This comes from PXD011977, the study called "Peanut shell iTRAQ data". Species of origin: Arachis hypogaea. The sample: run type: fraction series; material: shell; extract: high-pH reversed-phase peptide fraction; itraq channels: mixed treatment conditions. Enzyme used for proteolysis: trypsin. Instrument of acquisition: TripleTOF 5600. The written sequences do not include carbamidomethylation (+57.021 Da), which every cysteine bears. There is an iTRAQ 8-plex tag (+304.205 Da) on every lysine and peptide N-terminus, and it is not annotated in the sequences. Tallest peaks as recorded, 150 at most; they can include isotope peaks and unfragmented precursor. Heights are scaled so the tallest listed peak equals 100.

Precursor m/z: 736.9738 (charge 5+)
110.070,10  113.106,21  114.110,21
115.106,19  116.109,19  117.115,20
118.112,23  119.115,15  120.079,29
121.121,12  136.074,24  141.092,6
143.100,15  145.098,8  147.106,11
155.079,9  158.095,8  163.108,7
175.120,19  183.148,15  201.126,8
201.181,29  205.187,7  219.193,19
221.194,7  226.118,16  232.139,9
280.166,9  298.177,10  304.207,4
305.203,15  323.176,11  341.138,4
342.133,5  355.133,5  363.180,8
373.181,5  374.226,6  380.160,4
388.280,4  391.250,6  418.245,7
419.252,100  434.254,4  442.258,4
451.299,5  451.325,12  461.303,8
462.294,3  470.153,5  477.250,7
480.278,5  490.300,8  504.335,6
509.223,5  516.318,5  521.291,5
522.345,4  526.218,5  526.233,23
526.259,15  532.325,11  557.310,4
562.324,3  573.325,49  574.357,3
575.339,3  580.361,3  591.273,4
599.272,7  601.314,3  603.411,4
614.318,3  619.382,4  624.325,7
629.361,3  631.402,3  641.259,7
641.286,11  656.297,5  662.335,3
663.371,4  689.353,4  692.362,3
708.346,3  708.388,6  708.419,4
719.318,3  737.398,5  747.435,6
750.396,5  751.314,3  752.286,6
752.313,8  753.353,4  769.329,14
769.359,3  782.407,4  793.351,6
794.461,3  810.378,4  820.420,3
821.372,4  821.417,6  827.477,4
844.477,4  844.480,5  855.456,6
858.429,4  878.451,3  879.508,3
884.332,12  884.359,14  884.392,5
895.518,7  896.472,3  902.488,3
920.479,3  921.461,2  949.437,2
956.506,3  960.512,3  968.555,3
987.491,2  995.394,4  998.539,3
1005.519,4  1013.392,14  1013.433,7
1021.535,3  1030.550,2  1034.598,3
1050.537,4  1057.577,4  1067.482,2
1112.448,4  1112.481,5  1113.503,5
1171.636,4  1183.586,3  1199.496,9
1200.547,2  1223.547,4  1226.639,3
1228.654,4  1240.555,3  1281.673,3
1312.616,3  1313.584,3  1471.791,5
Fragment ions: 175.12 -> y1 +R; 232.14 -> y2 +G; 363.18 -> y3 +M; 526.23 -> y4 +Y; 641.26 -> y5 +D; 769.33 -> y6 +Q; 884.36 -> y7 +D; 1013.39 -> y8 +E; 1112.48 -> y9 +V; 1199.50 -> y10 +S; 1021.54 -> y15++; 419.25 -> b1 +N; 516.32 -> b2 +P; 573.33 -> b3 +G; 158.10 -> y1-NH3; 509.22 -> y4-NH3; 751.31 -> y6-H2O; 752.31 -> y6-NH3; 995.39 -> y8-H2O; 750.40 -> b5-NH3; 878.45 -> b6-NH3; 226.12 -> int(PGA); 280.17 -> int(PIS-H2O); 298.18 -> int(PIS); 656.30 -> int(PPQFEG); 844.48 -> int(PGADAK); 136.07 -> imm. Y; 113.11 -> reporter; 114.11 -> reporter; 115.11 -> reporter; 116.11 -> reporter; 117.12 -> reporter; 118.11 -> reporter; 119.12 -> reporter; 121.12 -> reporter
Sequence: NPGPPQFEGPGADAKPISLSVEDQDYMGR, probability 90%
PTMs: only the fixed ones; Elemental formula: C147[13C]14H250N42[15N]2O52S; Bond coverage: 14 of 28; Species: Arachis hypogaea; Stretches of unproven order: P4-A14, K15-L19